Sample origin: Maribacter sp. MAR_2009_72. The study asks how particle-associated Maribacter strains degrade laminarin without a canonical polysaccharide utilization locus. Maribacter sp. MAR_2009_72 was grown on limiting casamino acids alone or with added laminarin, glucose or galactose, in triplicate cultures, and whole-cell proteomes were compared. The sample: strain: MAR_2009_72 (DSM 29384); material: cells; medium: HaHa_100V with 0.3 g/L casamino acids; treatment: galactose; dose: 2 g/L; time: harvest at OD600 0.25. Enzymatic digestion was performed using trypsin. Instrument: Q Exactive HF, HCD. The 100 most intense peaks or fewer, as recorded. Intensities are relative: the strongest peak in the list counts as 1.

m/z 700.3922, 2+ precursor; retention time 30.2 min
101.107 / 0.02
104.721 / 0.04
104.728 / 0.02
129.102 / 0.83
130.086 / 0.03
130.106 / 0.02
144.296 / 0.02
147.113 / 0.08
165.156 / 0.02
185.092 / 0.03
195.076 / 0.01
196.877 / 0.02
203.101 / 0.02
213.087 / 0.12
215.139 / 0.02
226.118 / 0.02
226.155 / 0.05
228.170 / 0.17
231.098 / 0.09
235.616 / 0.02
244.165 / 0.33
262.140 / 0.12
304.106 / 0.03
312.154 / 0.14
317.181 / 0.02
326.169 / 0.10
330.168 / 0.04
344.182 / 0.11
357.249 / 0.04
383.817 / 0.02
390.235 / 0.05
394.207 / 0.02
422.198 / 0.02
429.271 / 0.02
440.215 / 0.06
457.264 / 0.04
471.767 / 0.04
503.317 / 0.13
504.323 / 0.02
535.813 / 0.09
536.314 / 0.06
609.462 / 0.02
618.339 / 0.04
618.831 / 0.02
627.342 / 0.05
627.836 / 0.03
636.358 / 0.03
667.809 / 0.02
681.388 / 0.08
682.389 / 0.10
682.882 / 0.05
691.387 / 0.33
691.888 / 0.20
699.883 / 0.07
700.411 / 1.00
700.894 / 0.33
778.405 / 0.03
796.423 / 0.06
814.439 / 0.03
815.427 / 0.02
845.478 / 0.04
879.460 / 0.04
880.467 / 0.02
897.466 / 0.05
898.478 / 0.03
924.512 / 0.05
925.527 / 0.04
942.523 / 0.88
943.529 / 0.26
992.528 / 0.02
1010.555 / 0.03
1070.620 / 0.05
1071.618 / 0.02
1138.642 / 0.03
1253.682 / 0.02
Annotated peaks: y1 +K 147.113; y2 +D 262.140; y3 +K 390.235; y4 +L 503.317; y5 +D 618.339; y8 +GGL 845.478; y9 +P 942.523; y9^2 471.767; y10 +K 1070.620; y10^2 535.813; b2 +ET 231.098; b3 +V 330.168; b9 897.466; b10 +L 1010.555; b11 +K 1138.642; b12 +D 1253.682; b12^2 627.342; y1-H2O 129.102; y1-NH3 130.086; y9-H2O 924.512; b2-H2O 213.087; b3-H2O 312.154; b9-H2O 879.460; b10-H2O 992.528; b12-NH3^2 618.831; a2 203.101; parent-H2O^2 691.387; int KP 226.155; int VK 228.170; int PGGLD 440.215; Imm-K 101.107; y1-H2O+i 130.106; y4+i 504.323; y10^2+i 536.314; parent-H2O^2+i 691.888; b9-H2O+i 880.467; y9+i 943.529; y10+i 1071.618
Match: ETVKPGGLDLKDK
Confidence: confident, 99%
PTMs: none; Formula: C61H106N16O21; Calculated mass: 1398.7718 Da; Error: -1.4 ppm; Bonds covered: 9 of 12; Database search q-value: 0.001; Source protein: Small ribosomal subunit protein uS5 (rpsE, A0A1H4NCK1); Residues: 9-21